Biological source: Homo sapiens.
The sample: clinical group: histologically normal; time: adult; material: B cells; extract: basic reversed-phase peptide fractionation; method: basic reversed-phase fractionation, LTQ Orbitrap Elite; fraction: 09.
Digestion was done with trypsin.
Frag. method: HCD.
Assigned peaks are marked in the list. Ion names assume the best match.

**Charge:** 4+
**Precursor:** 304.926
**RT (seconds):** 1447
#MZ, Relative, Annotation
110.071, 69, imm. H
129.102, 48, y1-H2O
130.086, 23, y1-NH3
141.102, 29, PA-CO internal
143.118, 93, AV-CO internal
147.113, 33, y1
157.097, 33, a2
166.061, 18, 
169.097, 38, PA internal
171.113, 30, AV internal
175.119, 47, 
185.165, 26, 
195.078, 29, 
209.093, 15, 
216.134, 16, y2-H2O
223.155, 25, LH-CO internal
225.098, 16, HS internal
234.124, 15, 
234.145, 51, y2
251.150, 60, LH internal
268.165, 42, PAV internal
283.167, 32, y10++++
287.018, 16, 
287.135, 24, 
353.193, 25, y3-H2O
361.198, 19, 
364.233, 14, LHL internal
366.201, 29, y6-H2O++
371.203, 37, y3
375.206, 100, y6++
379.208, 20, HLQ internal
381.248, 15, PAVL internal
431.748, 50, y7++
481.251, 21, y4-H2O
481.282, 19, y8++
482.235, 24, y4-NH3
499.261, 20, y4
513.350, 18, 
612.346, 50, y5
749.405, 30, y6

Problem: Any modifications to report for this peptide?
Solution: No modifications to list.

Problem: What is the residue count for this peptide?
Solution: Residue count: 11.

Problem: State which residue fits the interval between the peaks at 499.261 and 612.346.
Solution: Gap: 113.085 | Match: leucine or isoleucine (L/I) | Residue mass: 113.084

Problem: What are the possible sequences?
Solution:
1. SPAVLHLQHSK 99%